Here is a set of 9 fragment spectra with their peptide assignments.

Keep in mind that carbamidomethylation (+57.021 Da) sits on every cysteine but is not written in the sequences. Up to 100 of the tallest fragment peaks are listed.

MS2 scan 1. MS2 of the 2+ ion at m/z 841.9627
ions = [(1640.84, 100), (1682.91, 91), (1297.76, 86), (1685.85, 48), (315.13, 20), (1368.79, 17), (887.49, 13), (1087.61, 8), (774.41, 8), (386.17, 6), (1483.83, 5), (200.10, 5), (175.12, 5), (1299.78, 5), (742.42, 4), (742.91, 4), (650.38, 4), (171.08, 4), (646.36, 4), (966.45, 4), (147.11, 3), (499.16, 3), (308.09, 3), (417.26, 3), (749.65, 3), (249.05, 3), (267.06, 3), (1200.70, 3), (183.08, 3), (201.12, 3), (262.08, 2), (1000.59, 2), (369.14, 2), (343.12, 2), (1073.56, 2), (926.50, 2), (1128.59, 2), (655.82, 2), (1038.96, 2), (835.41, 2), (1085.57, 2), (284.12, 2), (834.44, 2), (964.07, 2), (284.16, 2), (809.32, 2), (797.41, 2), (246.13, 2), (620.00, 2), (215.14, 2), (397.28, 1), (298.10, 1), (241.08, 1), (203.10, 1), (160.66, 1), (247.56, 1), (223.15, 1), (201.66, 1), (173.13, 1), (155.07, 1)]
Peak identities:
m/z 147.11: y1+ +K
m/z 417.26: y4+ +GGR
m/z 646.36: y6+ +TQ
m/z 774.41: y7+ +Q
m/z 887.49: y8+ +L
m/z 1000.59: y9+ +L
m/z 1087.61: y10+ +S
m/z 1200.70: y11+ +L
m/z 1297.76: y12+ +P
m/z 1368.79: y13+ +A
m/z 1483.83: y14+ +D
m/z 742.42: y14++
m/z 200.10: b2+ +AQ
m/z 315.13: b3+ +D
m/z 386.17: b4+ +A
m/z 183.08: b2-NH3+
m/z 298.10: b3-NH3+
m/z 369.14: b4-NH3+
m/z 1682.91: parent+
m/z 284.12: internal DAP
Peptide: AQDAPLSLLQTQGGRK
Confidence: 0.99
Could also be: n/a
Intensity explained: 55%; Protein: Nestin (NES, P48681)

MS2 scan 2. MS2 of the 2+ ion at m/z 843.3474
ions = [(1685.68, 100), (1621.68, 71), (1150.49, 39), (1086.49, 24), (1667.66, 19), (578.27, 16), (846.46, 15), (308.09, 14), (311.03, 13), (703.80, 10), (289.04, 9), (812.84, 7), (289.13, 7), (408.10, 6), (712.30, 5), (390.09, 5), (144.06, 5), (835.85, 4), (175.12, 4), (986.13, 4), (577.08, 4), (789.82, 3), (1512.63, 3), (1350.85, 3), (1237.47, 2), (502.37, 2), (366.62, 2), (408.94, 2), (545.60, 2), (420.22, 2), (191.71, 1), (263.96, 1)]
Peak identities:
m/z 175.12: y1+ +R
m/z 578.27: y4+ +KCD
m/z 1150.49: y10+
m/z 408.10: b3+ +CSC
m/z 1086.49: y10-CH4SO+
m/z 390.09: b3-H2O+
m/z 1685.68: parent+
Peptide: CSCKPGVM(ox)GDKCDR
Confidence: 0.90
Could also be: n/a
Intensity explained: 48%; Protein: Laminin subunit gamma-1 (LAMC1, P11047)

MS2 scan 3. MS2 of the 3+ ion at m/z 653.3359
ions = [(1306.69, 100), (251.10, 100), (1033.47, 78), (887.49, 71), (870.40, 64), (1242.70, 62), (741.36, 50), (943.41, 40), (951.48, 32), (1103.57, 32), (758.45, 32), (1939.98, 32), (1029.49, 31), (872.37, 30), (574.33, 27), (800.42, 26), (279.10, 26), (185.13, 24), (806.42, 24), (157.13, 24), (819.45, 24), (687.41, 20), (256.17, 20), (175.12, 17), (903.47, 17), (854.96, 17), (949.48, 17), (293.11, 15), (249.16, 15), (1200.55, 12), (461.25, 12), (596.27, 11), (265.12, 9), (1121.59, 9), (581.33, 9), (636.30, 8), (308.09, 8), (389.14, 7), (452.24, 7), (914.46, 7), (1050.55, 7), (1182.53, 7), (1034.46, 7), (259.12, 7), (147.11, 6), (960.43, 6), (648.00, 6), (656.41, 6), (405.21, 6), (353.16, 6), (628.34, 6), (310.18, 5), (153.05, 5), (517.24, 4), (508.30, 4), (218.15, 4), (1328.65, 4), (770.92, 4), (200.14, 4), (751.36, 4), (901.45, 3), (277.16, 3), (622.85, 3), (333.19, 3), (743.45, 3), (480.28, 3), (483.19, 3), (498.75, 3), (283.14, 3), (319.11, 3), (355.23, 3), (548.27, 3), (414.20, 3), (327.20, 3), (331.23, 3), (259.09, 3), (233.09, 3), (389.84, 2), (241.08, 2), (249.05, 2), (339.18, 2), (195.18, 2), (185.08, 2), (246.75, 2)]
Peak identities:
m/z 175.12: y1+ +R
m/z 333.19: y3+ +AS
m/z 461.25: y4+ +Q
m/z 574.33: y5+ +L
m/z 687.41: y6+ +L
m/z 758.45: y7+ +A
m/z 887.49: y8+ +E
m/z 508.30: y9++ +K
m/z 872.37: b7+
m/z 943.41: b8+ +A
m/z 1200.55: b10+ +KE
m/z 636.30: b11++ +A
m/z 596.27: b5-H2O+
m/z 1182.53: b10-H2O+
m/z 355.23: internal LLQ
Peptide: ERQEAEEAKEALLQASR
Confidence: 0.99
Could also be: n/a
Intensity explained: 22%; Protein: Moesin (MSN, P26038)

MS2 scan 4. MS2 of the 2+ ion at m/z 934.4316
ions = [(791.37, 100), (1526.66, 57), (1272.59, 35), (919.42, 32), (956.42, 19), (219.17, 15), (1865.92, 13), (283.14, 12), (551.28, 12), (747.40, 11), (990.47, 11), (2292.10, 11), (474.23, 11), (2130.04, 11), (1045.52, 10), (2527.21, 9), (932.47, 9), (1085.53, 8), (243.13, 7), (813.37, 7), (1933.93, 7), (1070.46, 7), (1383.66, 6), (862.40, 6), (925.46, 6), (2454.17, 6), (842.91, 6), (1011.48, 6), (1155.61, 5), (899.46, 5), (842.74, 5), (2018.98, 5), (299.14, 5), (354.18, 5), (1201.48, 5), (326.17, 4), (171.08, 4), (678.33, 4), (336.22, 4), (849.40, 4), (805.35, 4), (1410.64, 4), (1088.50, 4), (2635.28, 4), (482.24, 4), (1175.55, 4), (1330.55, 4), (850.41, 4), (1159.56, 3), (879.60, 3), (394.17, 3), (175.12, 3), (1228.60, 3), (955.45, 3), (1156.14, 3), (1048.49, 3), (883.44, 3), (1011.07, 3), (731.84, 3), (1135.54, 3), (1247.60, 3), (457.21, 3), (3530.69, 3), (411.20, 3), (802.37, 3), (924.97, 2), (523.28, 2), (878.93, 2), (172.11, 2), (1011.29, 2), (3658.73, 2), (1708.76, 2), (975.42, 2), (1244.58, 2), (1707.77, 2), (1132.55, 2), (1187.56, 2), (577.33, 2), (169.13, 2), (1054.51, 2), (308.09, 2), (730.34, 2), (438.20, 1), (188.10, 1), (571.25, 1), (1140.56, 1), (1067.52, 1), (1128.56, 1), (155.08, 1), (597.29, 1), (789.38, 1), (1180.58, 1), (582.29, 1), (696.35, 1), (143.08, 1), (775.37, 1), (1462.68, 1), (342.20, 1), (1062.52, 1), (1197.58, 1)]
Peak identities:
m/z 175.12: y1+ +R
m/z 956.42: y8+
m/z 1070.46: y9+ +N
m/z 1201.48: y10+ +M
m/z 1330.55: y11+ +E
m/z 1526.66: y13+ +PV
m/z 813.37: y14++ +V
m/z 243.13: b2+ +LE
m/z 342.20: b3+ +V
Peptide: LEVPVEMNPEGYM(ox)TSR
Confidence: 0.90
Could also be: n/a
Intensity explained: 17%; Protein: Basal cell adhesion molecule (BCAM, P50895)

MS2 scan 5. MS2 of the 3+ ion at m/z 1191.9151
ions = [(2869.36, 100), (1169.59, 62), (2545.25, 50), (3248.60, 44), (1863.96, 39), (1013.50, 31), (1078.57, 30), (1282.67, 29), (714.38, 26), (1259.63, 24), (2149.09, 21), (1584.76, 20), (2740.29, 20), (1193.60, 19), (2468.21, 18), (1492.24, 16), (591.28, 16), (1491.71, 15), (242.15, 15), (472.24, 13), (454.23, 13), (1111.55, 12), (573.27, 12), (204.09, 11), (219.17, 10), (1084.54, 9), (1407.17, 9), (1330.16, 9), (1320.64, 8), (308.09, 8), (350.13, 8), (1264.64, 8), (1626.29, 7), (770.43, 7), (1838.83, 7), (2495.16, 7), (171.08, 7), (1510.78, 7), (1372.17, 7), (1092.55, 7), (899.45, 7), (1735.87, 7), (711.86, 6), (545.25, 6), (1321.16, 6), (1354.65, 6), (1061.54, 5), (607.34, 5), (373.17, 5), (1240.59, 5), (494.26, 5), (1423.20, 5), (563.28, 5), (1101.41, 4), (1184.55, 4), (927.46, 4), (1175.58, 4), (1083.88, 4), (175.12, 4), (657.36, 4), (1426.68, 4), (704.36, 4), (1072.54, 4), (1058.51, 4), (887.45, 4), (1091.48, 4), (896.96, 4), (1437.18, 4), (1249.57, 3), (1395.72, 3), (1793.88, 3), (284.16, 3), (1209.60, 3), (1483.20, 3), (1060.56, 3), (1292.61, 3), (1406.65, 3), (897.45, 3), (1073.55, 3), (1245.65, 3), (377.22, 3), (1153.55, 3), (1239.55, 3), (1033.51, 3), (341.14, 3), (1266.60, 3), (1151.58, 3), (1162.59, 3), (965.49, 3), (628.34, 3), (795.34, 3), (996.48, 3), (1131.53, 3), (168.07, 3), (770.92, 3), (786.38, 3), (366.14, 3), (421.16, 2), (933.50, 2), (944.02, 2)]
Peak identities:
m/z 657.36: y6+
m/z 714.38: y7+ +G
m/z 899.45: y9+ +GQ
m/z 1013.50: y10+ +N
m/z 1169.59: y12+ +GV
m/z 1282.67: y13+ +I
m/z 1510.78: y15+ +DI
m/z 1735.87: y18+ +PGA
m/z 896.96: y19++ +G
m/z 1863.96: y20+ +A
m/z 373.17: b3+ +EDK
m/z 472.24: b4+ +V
m/z 965.49: b9+
m/z 1078.57: b10+ +I
m/z 1838.83: b18+
m/z 996.48: y10-NH3+
m/z 1151.58: y12-H2O+
m/z 2545.25: y27-CH4SO+
m/z 454.23: b4-H2O+
m/z 1060.56: b10-H2O+
m/z 1061.54: b10-NH3+
m/z 1245.65: b12-NH3+
m/z 341.14: internal DAGP
m/z 494.26: internal PGPLE
m/z 607.34: internal PGPLEI
Peptide: EDKVPGPLEIPSGM(ox)EDAGPGADIIGVNGQGPNLEGK
Confidence: 0.90
Could also be: n/a
Intensity explained: 36%; Protein: Nestin (NES, P48681)

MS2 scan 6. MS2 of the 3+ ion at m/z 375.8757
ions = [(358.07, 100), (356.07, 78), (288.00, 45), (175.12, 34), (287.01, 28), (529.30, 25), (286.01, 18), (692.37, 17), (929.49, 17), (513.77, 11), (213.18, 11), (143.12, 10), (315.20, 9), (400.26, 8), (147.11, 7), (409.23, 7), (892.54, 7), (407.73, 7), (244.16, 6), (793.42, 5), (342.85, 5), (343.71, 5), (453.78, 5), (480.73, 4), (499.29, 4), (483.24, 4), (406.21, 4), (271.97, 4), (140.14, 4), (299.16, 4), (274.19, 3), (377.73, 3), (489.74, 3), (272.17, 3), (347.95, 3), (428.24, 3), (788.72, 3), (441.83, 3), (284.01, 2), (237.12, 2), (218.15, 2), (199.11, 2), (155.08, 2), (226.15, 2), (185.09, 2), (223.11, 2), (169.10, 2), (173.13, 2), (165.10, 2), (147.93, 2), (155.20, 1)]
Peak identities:
m/z 175.12: y1+ +R
m/z 343.71: y7++
m/z 407.73: y8++ +Q
m/z 929.49: y9+ +D
m/z 513.77: y10++ +P
m/z 342.85: y10+++
Peptide: VPDQGAAGVRR
Confidence: 0.99
Could also be: n/a
Intensity explained: 15%; Protein: Unconventional myosin-Ie (MYO1E, Q12965)

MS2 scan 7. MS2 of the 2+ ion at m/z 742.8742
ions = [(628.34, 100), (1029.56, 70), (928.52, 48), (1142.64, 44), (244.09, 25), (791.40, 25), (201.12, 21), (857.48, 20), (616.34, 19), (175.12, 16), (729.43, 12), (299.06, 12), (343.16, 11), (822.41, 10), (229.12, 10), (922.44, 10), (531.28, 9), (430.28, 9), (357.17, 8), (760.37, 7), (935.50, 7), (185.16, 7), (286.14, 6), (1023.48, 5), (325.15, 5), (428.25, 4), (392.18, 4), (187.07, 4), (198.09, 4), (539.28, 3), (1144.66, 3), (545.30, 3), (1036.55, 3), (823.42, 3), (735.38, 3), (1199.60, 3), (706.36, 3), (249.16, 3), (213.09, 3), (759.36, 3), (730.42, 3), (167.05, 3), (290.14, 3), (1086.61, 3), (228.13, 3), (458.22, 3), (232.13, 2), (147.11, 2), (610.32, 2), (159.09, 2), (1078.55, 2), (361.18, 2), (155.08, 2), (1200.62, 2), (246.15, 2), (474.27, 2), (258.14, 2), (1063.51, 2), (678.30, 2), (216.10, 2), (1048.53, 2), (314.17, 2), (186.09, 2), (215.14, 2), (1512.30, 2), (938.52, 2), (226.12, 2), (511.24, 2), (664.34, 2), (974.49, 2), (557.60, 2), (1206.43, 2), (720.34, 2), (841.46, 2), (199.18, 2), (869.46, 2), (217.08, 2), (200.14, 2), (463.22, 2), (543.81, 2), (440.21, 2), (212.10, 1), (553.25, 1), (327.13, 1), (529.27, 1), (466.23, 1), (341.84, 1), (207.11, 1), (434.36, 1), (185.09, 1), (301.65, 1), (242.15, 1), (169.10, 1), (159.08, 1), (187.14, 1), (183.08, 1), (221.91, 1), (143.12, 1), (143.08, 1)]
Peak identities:
m/z 175.12: y1+ +R
m/z 664.34: y6+
m/z 735.38: y7+ +A
m/z 822.41: y8+ +S
m/z 935.50: y9+ +L
m/z 1036.55: y10+ +T
m/z 1199.60: y11+ +Y
m/z 187.07: b2+ +DA
m/z 286.14: b3+ +V
m/z 159.08: a2+
m/z 258.14: a3+
Peptide: DAVYTLSAMTSGIR
Confidence: 0.90
Could also be: n/a
Intensity explained: 9%; Protein: TRIO and F-actin-binding protein (TRIOBP, Q9H2D6)

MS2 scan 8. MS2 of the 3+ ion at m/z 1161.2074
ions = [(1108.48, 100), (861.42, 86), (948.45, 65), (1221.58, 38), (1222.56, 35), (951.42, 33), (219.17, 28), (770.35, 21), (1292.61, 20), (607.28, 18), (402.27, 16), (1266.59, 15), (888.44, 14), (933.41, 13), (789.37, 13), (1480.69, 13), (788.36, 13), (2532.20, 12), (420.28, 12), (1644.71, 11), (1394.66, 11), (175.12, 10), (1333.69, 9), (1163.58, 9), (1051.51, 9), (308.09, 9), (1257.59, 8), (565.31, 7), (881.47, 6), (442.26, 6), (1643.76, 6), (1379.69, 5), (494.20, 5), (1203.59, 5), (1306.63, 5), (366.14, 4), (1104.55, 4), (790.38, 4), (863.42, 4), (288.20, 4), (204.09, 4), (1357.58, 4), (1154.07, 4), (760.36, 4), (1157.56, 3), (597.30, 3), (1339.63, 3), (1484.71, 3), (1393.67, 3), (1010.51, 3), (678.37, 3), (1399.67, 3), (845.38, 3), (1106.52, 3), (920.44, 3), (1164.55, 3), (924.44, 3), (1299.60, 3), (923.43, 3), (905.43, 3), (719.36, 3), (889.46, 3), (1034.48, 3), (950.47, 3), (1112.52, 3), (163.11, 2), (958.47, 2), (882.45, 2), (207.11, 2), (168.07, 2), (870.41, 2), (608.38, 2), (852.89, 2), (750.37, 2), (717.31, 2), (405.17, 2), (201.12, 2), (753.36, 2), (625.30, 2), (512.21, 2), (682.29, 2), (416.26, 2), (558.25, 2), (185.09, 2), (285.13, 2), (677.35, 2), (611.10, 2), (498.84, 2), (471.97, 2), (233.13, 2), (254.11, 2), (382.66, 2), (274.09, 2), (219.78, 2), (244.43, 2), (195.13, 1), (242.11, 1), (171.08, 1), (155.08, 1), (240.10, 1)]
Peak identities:
m/z 175.12: y1+ +R
m/z 288.20: y2+ +L
m/z 416.26: y3+ +Q
m/z 677.35: y5+ +TC
m/z 861.42: y7+ +PS
m/z 948.45: y8+ +S
m/z 1108.48: y9+ +C
m/z 1221.58: y10+ +L
m/z 1292.61: y11+ +A
m/z 1393.67: y12+ +T
m/z 1480.69: y13+ +S
m/z 1643.76: y14+ +Y
m/z 512.21: b5+
m/z 625.30: b6+ +L
m/z 788.36: b7+ +Y
m/z 951.42: b8+ +Y
m/z 1257.59: y23-NH3++
m/z 494.20: b5-H2O+
m/z 607.28: b6-H2O+
m/z 770.35: b7-H2O+
m/z 933.41: b8-H2O+
m/z 207.11: a2+
m/z 760.36: a7+
m/z 923.43: a8+
m/z 155.08: internal PG
m/z 185.09: internal PS
m/z 201.12: internal SL
m/z 242.11: internal PGS
Peptide: SFGGYLYYPGSYPSSLVYSTALCSPSTCQLR
Confidence: 0.99
Could also be: n/a
Intensity explained: 56%; Protein: Keratin-associated protein 13-4 (KRTAP13-4, Q3LI77)

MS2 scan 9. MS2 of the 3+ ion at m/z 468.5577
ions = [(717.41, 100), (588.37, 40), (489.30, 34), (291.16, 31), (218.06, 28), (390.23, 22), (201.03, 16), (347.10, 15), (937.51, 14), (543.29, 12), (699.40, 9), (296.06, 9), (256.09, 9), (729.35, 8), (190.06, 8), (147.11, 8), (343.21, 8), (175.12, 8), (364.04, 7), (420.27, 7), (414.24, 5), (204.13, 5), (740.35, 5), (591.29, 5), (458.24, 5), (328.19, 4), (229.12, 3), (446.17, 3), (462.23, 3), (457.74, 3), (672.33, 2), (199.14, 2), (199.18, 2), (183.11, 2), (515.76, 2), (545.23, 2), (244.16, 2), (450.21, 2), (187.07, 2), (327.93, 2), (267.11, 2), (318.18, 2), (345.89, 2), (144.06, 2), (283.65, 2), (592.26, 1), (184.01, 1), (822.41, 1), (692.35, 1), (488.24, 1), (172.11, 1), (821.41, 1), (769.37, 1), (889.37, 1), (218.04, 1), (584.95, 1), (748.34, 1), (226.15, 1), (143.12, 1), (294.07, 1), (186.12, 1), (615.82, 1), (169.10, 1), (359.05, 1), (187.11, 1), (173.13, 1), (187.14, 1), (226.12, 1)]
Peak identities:
m/z 175.12: y1+ +R
m/z 343.21: y3+ +PA
m/z 172.11: y3++
m/z 414.24: y4+ +A
m/z 543.29: y5+ +E
m/z 672.33: y6+ +E
m/z 729.35: y7+ +G
m/z 889.37: y8+ +C
Peptide: IAASATCGEEAPAR
Confidence: 0.90
Could also be: n/a
Intensity explained: 10%; Protein: Laminin subunit alpha-5 (LAMA5, O15230)

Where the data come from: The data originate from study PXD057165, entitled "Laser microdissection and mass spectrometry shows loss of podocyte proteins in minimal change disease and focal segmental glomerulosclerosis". In terms of species, the sample is from Homo sapiens. Enzyme: trypsin. MS/MS acquired on Q Exactive.